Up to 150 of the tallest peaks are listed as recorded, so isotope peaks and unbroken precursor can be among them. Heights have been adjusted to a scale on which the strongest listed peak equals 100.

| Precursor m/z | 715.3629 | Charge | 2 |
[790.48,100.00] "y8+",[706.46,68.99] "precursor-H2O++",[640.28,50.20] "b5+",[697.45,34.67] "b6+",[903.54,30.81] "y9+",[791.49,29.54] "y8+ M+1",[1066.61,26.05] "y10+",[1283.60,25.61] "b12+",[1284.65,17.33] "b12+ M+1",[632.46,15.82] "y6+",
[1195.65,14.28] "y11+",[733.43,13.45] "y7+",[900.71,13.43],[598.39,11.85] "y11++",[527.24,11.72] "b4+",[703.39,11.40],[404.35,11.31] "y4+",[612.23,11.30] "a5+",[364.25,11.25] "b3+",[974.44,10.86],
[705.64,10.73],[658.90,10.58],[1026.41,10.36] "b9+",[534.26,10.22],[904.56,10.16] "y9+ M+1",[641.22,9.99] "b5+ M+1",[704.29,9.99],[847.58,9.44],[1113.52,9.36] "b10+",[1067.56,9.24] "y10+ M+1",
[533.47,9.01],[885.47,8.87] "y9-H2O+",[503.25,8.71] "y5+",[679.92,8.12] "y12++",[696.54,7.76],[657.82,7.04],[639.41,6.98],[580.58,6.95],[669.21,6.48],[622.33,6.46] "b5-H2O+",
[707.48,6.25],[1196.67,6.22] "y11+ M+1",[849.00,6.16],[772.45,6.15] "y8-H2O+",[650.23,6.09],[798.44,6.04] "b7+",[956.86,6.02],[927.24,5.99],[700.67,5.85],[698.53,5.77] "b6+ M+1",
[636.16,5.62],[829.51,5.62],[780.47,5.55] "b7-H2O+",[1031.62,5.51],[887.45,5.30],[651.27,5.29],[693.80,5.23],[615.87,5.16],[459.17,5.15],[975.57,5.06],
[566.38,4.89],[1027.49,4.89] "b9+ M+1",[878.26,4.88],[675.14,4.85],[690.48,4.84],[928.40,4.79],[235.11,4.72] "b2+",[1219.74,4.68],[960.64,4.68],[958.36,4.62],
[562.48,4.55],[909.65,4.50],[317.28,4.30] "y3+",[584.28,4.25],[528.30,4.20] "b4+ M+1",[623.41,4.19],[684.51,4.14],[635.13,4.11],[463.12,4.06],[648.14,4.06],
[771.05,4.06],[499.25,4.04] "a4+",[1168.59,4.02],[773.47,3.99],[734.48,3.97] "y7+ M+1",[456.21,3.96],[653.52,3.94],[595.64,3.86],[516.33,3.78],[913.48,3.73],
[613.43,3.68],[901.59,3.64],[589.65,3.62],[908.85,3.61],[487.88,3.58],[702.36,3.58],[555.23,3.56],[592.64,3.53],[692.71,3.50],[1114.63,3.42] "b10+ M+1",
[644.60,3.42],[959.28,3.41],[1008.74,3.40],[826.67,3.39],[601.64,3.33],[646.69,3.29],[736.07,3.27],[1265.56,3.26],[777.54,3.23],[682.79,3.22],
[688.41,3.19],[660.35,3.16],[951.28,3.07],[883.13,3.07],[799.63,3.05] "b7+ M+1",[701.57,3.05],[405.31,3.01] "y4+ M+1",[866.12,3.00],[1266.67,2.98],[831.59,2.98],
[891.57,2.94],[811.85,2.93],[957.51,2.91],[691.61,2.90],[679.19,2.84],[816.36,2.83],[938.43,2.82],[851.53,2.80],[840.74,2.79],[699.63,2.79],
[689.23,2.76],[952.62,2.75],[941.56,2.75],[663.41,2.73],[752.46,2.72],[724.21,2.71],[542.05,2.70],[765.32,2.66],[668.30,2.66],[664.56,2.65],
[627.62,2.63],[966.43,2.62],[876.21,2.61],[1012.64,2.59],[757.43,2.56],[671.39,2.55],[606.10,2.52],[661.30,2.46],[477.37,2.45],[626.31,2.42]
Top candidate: AYEYLGTEVSGIK
Conf.: near certain
Other contenders: n/a
Formula: C65H100N14O22
Monoisotopic mass: 1428.7137 Da
Share of listed intensity explained: 56%
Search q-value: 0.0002
Protein: 5-methyltetrahydropteroyltriglutamate--homocysteine S-methyltransferase (KP509_14G083200, A0A8T2TEU5)
Location: 225-237
Protein's organism: Ceratopteris richardii
Neutral mass: 1428.711 Da

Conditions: Sampled organism(s): Ceratopteris richardii. Conditions of this sample: run type: fraction series; material: frond extract; extract: native extract, size exclusion chromatography. The proteins underwent trypsin digestion. The measurements were made on Orbitrap Fusion. Fragment m/z values are accurate only to about 0.5.